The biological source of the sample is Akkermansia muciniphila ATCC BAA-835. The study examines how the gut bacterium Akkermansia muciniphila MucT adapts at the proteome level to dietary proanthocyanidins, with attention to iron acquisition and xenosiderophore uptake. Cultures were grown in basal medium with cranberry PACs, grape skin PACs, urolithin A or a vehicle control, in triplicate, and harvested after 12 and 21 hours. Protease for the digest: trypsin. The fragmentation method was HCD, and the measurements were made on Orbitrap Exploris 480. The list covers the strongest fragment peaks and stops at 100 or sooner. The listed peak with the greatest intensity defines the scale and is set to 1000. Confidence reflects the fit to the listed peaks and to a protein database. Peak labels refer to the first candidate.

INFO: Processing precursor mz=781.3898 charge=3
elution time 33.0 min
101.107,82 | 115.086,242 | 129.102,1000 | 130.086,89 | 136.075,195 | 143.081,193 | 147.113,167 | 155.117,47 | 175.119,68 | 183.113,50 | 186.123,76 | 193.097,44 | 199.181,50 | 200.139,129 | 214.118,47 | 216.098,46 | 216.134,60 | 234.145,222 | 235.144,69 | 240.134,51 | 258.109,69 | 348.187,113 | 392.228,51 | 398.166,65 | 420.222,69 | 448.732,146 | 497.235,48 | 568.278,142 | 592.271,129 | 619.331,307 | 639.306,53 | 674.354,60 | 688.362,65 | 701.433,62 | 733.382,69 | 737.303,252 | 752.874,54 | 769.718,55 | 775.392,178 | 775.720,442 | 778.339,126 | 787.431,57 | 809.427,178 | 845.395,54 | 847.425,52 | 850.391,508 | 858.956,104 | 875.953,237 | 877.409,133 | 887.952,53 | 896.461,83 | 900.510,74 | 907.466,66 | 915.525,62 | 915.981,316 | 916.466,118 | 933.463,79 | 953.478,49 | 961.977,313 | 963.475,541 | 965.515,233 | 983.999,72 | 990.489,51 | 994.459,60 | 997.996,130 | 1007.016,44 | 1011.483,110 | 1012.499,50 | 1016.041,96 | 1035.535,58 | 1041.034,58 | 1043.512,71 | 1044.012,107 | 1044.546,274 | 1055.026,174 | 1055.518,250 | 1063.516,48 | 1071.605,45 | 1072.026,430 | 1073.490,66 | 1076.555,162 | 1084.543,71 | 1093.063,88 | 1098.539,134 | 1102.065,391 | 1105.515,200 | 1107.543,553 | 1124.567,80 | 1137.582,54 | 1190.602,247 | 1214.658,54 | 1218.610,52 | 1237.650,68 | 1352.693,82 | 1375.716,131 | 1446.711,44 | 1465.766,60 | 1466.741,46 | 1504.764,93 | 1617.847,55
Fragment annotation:
129.102,y1-H2O
1107.543,y21^2+
775.720,precursor-NH3^3+
1072.026,y20^2+
961.977,y18^2+
619.331,y11^2+
1190.602,a12
875.953,y16^2+
234.145,y2
1105.515,b11
136.075,imm(Y)
775.392,precursor-H2O^3+
1055.026,b20^2+
147.113,y1
448.732,y8^2+
568.278,y5
1098.539,b21^2+
877.409,b9
997.996,b19^2+
200.139,b2
592.271,b6
778.339,b8
916.466,b18^2+
348.187,y3
1011.483,y9
1044.012,y19^2+ isotope
130.086,y1-NH3
896.461,y8
101.107,a1
1352.693,y12
1124.567,y10
933.463,y17^2+
1043.512,y19^2+
420.222,b4
733.382,y13^2+
1237.650,y11
907.466,b18-H2O^2+
994.459,y9-NH3
216.134,y2-H2O
1465.766,y13
887.952,b17^2+
639.306,y6
1218.610,b12
392.228,a4
240.134,b3-NH3
990.489,b10
183.113,b2-NH3
953.478,y18-NH3^2+
1063.516,y20-NH3^2+
497.235,y9-H2O^2+
1446.711,b14
Putative IDs: {"KAGYGDGEVLDLIDRTAGYNSK": "high"}
Molecular formula: C101H160N28O36 | Mass error: -3.2 ppm | Intensity explained: 57% | Bonds covered: 19 of 21 | Observed mass: 2341.148 Da